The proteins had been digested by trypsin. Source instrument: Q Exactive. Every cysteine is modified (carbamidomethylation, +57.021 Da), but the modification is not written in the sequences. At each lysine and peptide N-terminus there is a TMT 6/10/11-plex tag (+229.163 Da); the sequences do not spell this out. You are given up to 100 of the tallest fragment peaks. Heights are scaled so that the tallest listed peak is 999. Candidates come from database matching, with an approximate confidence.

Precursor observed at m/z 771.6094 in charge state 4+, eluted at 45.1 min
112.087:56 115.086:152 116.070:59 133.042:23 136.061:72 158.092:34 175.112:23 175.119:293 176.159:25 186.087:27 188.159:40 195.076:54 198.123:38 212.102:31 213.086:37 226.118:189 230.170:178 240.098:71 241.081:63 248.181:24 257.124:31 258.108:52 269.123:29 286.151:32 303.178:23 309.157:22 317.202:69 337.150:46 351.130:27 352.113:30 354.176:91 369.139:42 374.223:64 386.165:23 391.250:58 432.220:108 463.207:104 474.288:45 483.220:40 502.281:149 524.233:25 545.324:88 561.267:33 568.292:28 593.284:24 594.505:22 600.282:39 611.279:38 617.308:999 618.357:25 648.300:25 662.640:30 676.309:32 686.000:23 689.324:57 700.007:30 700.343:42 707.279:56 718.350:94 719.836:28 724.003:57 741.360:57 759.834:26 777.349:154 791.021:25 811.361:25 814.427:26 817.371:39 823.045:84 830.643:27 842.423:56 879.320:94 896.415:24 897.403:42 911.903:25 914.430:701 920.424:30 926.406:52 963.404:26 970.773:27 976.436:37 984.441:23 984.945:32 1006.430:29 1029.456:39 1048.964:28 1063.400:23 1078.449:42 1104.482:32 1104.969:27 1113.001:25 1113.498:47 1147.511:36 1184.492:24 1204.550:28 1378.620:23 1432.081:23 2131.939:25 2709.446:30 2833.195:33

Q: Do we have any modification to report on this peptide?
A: No, nothing to report.

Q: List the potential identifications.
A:
1) SGQDPQQEQEQERERDPQQEQER | 0.98

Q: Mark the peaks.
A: b(4) at 617.308 | y(7) at 914.430 | y(1) at 175.119 | internal-PQ at 226.118 | cleaved tag at 230.170 | b(3) at 502.281 | y(3) at 432.220 | internal-PQQ at 354.176 | y(19)(3+) at 823.045 | internal-QE-18 at 240.098 | b(1) at 317.202 | b(2) at 374.223 | b(16)(3+) at 724.003 | y(5) at 689.324 | imm R-17 at 112.087 | b(6) at 842.423 | internal-QE at 258.108 | y(17)-17(2+) iso1 at 1113.498 | a(3) at 474.288 | y(7)-17 at 897.403 | internal-PQQE at 483.220 | b(4)-17 at 600.282 | y(8) at 1029.456 | y(6) at 817.371 | internal-PQ-28 at 198.123 | internal-PQQEQ at 611.279 | internal-DP at 213.086 | y(1)-17 at 158.092 | y(4) at 561.267 | y(2)-18 at 286.151 | y(15)-17(2+) iso1 at 984.945 | internal-QQ at 257.124 | y(16)-17(2+) at 1048.964 | internal-GQ at 186.087 | a(6) at 814.427 | y(17)-17(2+) at 1113.001 | y(7)-18 at 896.415 | y(9)(2+) at 593.284 | internal-QQE at 386.165 | y(15)-17(2+) at 984.441

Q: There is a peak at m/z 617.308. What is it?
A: mz=617.308; ion=b(4); description=the first 4 residues (SGQD), charge 1+

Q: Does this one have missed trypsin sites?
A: Missed cleavages: 2; C-terminal to R13 and R15.

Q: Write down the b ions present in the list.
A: b1, b2, b3, b4, b6 and b16.

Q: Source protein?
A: Tether containing UBX domain for GLUT4 (ASPSCR1, Q9BZE9), residues 287 to 309.